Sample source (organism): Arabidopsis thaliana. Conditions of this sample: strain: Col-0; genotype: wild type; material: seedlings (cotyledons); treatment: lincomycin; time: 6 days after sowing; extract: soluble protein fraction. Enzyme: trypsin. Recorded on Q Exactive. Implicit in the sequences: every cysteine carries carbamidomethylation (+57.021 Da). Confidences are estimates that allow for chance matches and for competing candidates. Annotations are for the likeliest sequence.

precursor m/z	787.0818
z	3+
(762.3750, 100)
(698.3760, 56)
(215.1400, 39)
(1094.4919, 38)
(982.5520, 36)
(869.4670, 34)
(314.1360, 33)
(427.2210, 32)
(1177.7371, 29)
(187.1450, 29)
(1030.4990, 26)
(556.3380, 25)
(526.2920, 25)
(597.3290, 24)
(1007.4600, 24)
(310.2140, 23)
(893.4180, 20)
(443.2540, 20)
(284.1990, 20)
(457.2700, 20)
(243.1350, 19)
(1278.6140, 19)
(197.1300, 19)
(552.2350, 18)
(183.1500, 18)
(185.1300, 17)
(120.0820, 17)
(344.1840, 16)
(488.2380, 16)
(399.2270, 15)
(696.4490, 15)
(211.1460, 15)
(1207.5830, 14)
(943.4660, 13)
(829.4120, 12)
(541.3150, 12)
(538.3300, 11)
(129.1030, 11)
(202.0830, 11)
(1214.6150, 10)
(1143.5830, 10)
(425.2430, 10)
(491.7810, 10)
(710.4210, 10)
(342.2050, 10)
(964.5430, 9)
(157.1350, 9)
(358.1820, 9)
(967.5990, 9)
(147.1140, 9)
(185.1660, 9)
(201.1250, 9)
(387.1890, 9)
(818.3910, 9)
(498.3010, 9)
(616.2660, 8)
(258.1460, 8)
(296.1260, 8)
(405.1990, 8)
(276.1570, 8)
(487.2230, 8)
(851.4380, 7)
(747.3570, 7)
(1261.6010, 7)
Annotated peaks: 762.3750 -> y6, 698.3760 -> y6-64, 215.1400 -> b2, 1094.4919 -> y9, 982.5520 -> b9, 869.4670 -> b8, 314.1360 -> int. PTD, 427.2210 -> int. EVPT, 187.1450 -> a2, 1030.4990 -> y9-64, 556.3380 -> b5, 526.2920 -> int. PTDLV, 597.3290 -> int. PTDLVA, 1007.4600 -> y8, 310.2140 -> b3-18, 893.4180 -> y7, 443.2540 -> int. TLEV, 284.1990 -> int. LVA, 457.2700 -> b4, 243.1350 -> int. LE, 1278.6140 -> y11, 197.1300 -> b2-18, 552.2350 -> y4, 183.1500 -> int. PI-28, 185.1300 -> int. AL, 344.1840 -> int. TLE, 488.2380 -> y4-64, 399.2270 -> int. DLVA, 211.1460 -> int. PI, 1207.5830 -> y10, 943.4660 -> y17-17^2, 829.4120 -> y7-64, 538.3300 -> b5-18, 129.1030 -> y1-18, 202.0830 -> int. SN, 1214.6150 -> y11-64, 1143.5830 -> y10-64, 342.2050 -> int. LEV, 964.5430 -> b9-18, 157.1350 -> int. AL-28, 358.1820 -> int. PIM[Oxidation], 147.1140 -> y1, 201.1250 -> int. LS, 387.1890 -> y3-18, 616.2660 -> int. PIM[Oxidation]EE, 258.1460 -> y2-18, 296.1260 -> int. PTD-18, 405.1990 -> y3, 276.1570 -> y2, 487.2230 -> int. PIM[Oxidation]E
ID: ITLEVPTDLVALSNMPIM[Oxidation]EEK (99%)
Modifications: oxidation on M18
Elemental formula: C103H175N23O35S2
Mass error: +7.3 ppm
Observed mass: 2358.224 Da
Order not shown by the fragments: I1-T2, L3-E4, P6-D8, P16-I17